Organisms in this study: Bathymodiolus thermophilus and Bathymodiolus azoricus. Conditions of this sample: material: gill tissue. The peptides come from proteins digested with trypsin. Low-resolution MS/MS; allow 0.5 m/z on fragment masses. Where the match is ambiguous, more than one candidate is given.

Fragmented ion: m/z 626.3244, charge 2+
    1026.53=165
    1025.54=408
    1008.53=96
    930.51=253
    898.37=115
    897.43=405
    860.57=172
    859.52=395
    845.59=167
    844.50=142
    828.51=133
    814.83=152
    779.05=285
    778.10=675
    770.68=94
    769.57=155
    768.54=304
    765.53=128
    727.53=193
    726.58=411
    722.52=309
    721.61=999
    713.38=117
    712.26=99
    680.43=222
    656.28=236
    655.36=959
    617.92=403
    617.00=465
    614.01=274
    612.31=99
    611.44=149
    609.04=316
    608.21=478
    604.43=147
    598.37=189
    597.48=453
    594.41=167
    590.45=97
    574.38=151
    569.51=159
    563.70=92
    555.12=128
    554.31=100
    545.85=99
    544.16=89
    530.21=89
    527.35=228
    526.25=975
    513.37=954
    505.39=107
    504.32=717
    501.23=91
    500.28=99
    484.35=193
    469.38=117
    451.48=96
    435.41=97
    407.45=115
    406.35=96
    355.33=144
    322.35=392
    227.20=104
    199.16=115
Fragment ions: 322.35 [y2+], 469.38 [y3+], 526.25 [y4+], 655.36 [y5+], 768.54 [y6+], 897.43 [y7+], 1025.54 [y8+], 513.37 [y8++], 227.20 [b2+], 355.33 [b3+], 484.35 [b4+], 597.48 [b5+], 726.58 [b6+], 930.51 [b8+], 1008.53 [y8-NH3+], 765.53 [b7-H2O+], 199.16 [a2+], 527.35 [y4+ isotope], 598.37 [b5+ isotope], 656.28 [y5+ isotope], 727.53 [b6+ isotope], 769.57 [y6+ isotope], 898.37 [y7+ isotope], 1026.53 [y8+ isotope]
Interpretation: IIQELEGM(+15.99)FR (prob. 0.99)
PTMs: oxidation on M8
Chemical formula: C55H90N14O17S
Monoisotopic mass: 1250.6329 Da
Matched intensity: 46%
Backbone bonds with an ion: 7 of 9
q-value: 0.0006
Residues the ladder does not order: F9-R10